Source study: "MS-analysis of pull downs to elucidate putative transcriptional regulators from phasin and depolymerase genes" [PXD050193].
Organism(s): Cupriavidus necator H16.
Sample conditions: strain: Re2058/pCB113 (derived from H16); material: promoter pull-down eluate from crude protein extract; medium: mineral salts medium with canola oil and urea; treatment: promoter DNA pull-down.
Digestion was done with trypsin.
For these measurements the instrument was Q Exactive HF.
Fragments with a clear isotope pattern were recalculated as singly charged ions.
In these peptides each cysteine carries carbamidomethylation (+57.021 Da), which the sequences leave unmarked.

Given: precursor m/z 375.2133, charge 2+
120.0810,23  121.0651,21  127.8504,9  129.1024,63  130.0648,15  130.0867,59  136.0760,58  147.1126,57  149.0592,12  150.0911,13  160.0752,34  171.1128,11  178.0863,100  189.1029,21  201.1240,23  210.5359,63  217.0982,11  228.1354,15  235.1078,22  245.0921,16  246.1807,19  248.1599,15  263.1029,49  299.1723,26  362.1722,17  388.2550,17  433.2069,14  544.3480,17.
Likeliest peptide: [Acetyl]-YGVAAVK [probable]
Modified residues: acetylation on the N-terminus
Formula: C35H56N8O10
Precursor error: +0.1 ppm
Intensity explained: 68%
Bonds covered: 6 of 6
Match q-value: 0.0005
Protein match: NYN domain-containing protein (H16_A3546, Q0K5W6)
Residues: 36-42
Protein's organism: Cupriavidus necator
Peak identities: 129.1024 y1-H2O, 130.0867 y1-NH3, 136.0760 Y immonium, 147.1126 y1, 171.1128 int. VA, 178.0863 a1, 228.1354 int. GVA, 235.1078 a2, 245.0921 b2-H2O, 246.1807 y2, 263.1029 b2, 299.1723 int. GVAA, 362.1722 b3, 388.2550 y4, 433.2069 b4, 544.3480 y6